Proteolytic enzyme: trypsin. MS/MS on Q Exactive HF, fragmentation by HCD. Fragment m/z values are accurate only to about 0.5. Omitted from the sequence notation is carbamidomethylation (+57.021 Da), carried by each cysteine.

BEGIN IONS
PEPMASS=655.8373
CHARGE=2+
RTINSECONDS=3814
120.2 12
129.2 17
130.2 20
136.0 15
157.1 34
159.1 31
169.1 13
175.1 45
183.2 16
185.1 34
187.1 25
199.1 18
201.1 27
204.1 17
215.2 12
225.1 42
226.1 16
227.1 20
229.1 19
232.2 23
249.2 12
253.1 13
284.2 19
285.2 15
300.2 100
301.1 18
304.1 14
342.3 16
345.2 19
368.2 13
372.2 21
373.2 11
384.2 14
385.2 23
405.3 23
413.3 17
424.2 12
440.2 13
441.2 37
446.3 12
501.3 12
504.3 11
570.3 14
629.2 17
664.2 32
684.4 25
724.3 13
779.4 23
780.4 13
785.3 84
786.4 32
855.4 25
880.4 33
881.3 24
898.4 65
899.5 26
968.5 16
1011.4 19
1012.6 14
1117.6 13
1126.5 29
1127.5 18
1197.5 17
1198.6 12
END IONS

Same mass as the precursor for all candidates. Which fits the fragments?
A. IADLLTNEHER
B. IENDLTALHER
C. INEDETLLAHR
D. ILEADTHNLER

A.

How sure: very high
Matched peaks: 157.1 -> a(2); 175.1 -> y(1); 185.1 -> b(2); 300.2 -> b(3); 304.1 -> y(2); 385.2 -> a(4); 413.3 -> b(4); 441.2 -> y(3); 570.3 -> y(4); 684.4 -> y(5); 785.3 -> y(6); 786.4 -> y(6) 13C; 898.4 -> y(7); 899.5 -> y(7) 13C; 1011.4 -> y(8); 1012.6 -> y(8) 13C; 1126.5 -> y(9); 1127.5 -> y(9) 13C; 1197.5 -> y(10); 1198.6 -> y(10) 13C